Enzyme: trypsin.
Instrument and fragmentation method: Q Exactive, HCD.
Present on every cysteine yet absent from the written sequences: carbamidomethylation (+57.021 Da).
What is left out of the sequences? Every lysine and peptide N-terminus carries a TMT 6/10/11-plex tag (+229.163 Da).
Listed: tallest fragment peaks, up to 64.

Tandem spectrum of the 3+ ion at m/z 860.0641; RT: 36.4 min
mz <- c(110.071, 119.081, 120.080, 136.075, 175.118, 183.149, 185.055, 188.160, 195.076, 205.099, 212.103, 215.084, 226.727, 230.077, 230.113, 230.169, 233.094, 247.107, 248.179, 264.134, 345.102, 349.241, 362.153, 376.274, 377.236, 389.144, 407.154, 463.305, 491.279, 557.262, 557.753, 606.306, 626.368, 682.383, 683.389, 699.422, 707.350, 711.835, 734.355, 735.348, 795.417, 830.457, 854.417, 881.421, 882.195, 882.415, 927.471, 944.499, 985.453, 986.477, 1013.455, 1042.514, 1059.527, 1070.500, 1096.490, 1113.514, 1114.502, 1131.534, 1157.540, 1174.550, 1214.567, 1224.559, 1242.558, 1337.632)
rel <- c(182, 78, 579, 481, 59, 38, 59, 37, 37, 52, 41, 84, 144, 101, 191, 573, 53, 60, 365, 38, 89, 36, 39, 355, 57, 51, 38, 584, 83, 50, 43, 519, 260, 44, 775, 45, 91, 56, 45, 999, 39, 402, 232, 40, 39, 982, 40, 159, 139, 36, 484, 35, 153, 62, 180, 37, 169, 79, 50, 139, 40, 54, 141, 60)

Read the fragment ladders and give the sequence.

A precursor at m/z 860.0641 with charge 3+ means a neutral mass of 2577.170 Da.

y-ion series, C-terminus onward, starting at 19.018 (water plus a proton):
y1 376.274: +357.256 = K(+229.16)
y2 463.305: +87.031 = S
y3 626.368: +163.063 = Y
y4 683.389: +57.021 = G
y5 830.457: +147.068 = F
y6 944.499: +114.042 = N
Last y ion to MH+: 1633.68 = an unassigned stretch

b ions: N-terminus first, starting mass one proton (1.007):
b1 377.236: +376.229 = F with the terminal +229.16
b2 491.279: +114.043 = N
b3 606.306: +115.027 = D
b4 735.348: +129.042 = E
b5 882.415: +147.067 = F
b6 1013.455: +131.040 = M
b7 1114.502: +101.047 = T
b8 1242.558: +128.056 = Q

b 1242.558 plus y 944.499 differs from the neutral mass plus two protons by 392.13 = an unassigned stretch

These singly charged ions give only part of the sequence: FNDEFMTQ<392.13>NFGYSK.

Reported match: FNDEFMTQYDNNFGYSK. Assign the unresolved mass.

The gap of 392.13 is YDN, calculated 392.133.
Peptide mass: 2577.189 Da (calculated).

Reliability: firm, 98%
Fragment assignments: imm(F) at 120.080, imm(Y) at 136.075, int. FG at 205.099, int. TQ-H2O at 212.103, int. MT-H2O at 215.084, int. ND at 230.077, int. TQ at 230.113, whole tag at 230.169, int. MT at 233.094, a1 at 349.241, y1 at 376.274, b1 at 377.236, int. QYD at 407.154, y2 at 463.305, b2 at 491.279, b3 at 606.306, y3 at 626.368, y4 at 683.389, a4 at 707.350, b4 at 735.348, y5 at 830.457, a5 at 854.417, b5 at 882.415, y6-NH3 at 927.471, y6 at 944.499, a6 at 985.453, b6 at 1013.455, b7-H2O at 1096.490, b7 at 1114.502, a8 at 1214.567, b8-H2O at 1224.559, b8 at 1242.558